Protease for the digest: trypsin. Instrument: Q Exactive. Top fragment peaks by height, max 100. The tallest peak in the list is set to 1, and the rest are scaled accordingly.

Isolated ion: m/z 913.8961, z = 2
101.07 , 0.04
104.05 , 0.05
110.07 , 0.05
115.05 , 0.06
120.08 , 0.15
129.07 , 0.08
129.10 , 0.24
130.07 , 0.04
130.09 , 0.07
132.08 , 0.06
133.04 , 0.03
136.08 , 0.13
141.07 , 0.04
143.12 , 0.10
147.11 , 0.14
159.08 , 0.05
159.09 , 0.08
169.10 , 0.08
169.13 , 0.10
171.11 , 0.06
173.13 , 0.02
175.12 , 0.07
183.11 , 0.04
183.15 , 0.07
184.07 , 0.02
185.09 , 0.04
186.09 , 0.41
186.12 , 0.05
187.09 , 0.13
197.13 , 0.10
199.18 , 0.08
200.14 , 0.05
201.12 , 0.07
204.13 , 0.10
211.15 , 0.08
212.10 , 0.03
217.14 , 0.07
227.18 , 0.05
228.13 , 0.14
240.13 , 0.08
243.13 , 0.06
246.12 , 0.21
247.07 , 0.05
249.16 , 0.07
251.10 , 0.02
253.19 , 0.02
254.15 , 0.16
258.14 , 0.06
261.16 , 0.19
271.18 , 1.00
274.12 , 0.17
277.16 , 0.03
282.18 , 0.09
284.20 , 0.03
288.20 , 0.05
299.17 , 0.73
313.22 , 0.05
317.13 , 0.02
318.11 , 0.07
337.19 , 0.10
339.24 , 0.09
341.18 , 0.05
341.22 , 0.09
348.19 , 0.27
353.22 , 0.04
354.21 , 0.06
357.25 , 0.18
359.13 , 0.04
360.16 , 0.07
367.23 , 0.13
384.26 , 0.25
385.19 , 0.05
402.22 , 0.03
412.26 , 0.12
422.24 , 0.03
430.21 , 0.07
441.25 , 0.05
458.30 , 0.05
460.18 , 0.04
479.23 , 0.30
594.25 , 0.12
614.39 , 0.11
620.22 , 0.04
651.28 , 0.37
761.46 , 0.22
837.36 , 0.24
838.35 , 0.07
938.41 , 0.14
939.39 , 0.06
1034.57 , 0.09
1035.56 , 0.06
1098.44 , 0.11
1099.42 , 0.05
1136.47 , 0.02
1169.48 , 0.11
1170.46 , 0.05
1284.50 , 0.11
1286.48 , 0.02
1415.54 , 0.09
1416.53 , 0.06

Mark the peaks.
y1 147.11
y2 204.13
y3 261.16
y4 348.19
y5 479.23
y6 594.25
y7 651.28
y8 837.36
y9 938.41
y10 1098.44
y11 1169.48
y12 1284.50
y13 1415.54
b2 129.07
b3 186.09
b4 299.17
b5 412.26
y1-H2O 129.10
y1-NH3 130.09
y2-H2O 186.12
a2 101.07
a4 271.18
a5 384.26
int(GGL) 228.13
int(GLI) 284.20
int(MDA) 318.11
int(GGLI) 341.22
int(WGD) 359.13
int(IMD) 360.16
int(TWGD) 460.18
imm M 104.05
imm C(cam) 133.04
imm W 159.09

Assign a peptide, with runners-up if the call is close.
  AGGLIMDAC(+57.02)TWGDMSGGK | 99%

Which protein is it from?
Ecp2 effector protein domain-containing protein (NCU06912, Q7S3E1), residues 173 to 190.

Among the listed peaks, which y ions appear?
y1, y2, y3, y4, y5, y6, y7, y8, y9, y10, y11, y12 and y13.

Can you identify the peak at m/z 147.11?
m/z 147.11: y1, the last residue (K), charge 1+.

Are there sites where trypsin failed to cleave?
No site was missed.